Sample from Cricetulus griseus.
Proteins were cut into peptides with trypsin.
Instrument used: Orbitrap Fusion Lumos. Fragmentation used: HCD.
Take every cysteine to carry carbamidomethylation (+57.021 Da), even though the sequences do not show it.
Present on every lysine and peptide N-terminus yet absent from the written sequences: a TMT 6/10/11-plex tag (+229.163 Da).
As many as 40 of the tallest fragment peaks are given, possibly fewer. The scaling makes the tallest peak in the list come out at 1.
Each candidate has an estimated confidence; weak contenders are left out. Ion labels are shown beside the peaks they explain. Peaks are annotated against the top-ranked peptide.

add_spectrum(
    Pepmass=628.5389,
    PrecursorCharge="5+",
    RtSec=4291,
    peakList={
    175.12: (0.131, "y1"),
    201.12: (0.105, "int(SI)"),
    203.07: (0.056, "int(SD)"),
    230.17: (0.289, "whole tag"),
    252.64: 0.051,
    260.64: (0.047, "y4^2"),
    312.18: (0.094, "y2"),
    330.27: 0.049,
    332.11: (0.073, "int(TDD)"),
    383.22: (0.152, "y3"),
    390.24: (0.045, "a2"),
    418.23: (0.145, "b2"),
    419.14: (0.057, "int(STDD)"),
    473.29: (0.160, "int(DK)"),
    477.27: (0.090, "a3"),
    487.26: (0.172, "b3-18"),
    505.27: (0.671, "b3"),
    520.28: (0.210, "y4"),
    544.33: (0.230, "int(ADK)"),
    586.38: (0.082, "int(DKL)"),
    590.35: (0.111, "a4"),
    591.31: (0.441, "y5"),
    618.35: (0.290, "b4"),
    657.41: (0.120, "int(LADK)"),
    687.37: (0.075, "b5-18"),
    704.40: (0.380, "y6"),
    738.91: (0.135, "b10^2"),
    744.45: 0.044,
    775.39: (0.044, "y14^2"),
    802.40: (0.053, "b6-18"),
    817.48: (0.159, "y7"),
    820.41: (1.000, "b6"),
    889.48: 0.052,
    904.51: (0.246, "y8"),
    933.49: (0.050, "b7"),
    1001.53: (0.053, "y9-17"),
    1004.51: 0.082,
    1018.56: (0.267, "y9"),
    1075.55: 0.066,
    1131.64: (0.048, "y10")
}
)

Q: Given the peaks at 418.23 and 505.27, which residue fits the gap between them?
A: A gap of 87.04 fits serine (S), residue mass 87.03.

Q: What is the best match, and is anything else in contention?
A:
  GMSISDLADKLSTDDLNSLIAHAHR | 0.99

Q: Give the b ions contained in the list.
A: b2, b3, b4, b6, b7 and b10.

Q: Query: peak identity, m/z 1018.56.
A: At m/z 1018.56: y9, corresponding to the last 9 residues (NSLIAHAHR), charge 1+.

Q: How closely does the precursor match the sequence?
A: The m/z should be 628.5382 in theory, so the error is +1.2 ppm.

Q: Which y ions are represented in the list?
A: y1, y2, y3, y4, y5, y6, y7, y8, y9, y10 and y14.